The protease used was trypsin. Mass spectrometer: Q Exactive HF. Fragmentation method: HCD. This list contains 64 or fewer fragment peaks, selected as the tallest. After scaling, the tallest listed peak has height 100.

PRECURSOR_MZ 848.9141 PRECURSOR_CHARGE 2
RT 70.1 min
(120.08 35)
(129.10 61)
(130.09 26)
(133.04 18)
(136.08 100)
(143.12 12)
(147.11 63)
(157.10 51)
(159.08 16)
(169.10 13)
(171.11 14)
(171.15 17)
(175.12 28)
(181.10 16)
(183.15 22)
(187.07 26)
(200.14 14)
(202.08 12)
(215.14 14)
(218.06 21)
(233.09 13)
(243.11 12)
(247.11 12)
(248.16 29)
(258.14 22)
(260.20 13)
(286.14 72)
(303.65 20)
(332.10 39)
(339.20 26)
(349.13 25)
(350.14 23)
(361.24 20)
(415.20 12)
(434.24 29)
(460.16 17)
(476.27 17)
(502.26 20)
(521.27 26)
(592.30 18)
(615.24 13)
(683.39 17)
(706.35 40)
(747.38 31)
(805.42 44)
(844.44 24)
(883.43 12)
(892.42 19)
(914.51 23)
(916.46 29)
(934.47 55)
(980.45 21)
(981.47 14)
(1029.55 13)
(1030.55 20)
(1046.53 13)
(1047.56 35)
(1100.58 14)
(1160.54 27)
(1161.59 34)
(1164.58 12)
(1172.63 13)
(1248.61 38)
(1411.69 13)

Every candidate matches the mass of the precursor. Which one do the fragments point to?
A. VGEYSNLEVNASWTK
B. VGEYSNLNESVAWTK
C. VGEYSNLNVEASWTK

Chosen: A (VGEYSNLEVNASWTK). Matched b and y ions stand at 15 for A, 11 for B and 13 for C.

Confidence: very strong, 99%
Explained peaks: y1 (147.11); y2 (248.16); y3 (434.24); y4 (521.27); y5 (592.30); y6 (706.35); y7 (805.42); y8 (934.47); y9 (1047.56); y10 (1161.59); y11 (1248.61); y12 (1411.69); b2 (157.10); b3 (286.14); b8 (892.42); y1-NH3 (130.09); y8-H2O (916.46); y9-H2O (1029.55); a2 (129.10); a3 (258.14); internal-AS (159.08); internal-GE (187.07); internal-SN (202.08); internal-GEY (350.14); Imm-Y (136.08)